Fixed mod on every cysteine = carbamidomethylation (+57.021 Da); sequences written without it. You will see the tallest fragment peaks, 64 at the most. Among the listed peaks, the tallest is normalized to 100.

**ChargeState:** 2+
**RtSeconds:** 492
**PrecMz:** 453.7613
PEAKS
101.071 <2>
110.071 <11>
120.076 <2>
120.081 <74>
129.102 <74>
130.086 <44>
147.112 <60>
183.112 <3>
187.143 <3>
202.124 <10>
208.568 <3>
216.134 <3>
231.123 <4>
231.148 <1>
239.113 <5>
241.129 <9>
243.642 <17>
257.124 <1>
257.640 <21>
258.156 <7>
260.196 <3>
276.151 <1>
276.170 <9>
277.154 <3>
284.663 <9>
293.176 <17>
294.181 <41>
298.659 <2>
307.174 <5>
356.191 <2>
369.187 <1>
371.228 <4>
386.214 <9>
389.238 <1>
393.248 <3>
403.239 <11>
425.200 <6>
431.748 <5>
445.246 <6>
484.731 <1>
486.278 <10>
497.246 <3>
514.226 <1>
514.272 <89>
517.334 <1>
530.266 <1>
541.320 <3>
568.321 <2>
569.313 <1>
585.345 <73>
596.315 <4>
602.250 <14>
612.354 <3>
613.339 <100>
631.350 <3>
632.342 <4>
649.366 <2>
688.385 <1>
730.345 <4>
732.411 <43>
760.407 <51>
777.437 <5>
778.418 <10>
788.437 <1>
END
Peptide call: TRQQVFK (prob. 99%)
Modifications: none | Theoretical neutral mass: 905.5083 Da | Precursor error: -0.3 ppm | Share of listed intensity explained: 83% | Protein match: Complex III assembly factor LYRM7 (LYRM7, Q5U5X0) | Observed mass: 905.508 Da
Peak annotations:
147.112 → y1
294.181 → y2
393.248 → y3
649.366 → y5
403.239 → y6^2
258.156 → b2
386.214 → b3
514.272 → b4
257.640 → b4^2
613.339 → b5
307.174 → b5^2
760.407 → b6
129.102 → y1-H2O
130.086 → y1-NH3
276.170 → y2-H2O
277.154 → y2-NH3
632.342 → y5-NH3
788.437 → y6-NH3
241.129 → b2-NH3
369.187 → b3-NH3
497.246 → b4-NH3
596.315 → b5-NH3
298.659 → b5-NH3^2
486.278 → a4
585.345 → a5
732.411 → a6
445.246 → precursor-NH3^2
257.124 → internal QQ
356.191 → internal QQV
101.071 → Imm-Q
120.081 → Imm-F

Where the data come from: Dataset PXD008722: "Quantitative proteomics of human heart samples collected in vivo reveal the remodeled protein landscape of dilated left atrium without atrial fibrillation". The analysed material came from Homo sapiens. For digestion, trypsin was used. Mass spectrometer Q Exactive, fragmentation HCD.